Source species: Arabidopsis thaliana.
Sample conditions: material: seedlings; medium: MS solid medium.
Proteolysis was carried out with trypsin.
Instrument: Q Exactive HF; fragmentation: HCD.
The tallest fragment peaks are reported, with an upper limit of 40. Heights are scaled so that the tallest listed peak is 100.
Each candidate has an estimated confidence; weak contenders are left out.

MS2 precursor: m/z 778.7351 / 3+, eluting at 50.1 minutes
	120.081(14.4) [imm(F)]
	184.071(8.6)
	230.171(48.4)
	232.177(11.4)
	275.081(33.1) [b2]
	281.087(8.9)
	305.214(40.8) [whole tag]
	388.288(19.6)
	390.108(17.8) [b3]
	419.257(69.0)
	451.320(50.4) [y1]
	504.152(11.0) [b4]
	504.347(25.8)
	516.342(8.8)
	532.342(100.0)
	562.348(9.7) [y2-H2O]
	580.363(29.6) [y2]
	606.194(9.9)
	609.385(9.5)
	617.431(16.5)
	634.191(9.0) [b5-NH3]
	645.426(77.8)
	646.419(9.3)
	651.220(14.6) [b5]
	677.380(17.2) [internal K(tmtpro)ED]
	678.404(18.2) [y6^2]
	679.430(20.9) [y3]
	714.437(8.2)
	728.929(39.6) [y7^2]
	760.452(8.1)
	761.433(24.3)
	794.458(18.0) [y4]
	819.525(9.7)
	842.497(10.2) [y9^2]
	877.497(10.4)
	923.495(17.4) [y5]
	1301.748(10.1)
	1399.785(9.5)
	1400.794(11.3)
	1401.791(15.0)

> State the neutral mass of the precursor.
The expression (m/z − 1.00728) × 3 evaluates to 2333.183 Da.

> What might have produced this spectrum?
NC(cam)DNFQVTK(tmtpro)EDVEK(tmtpro) (0.99)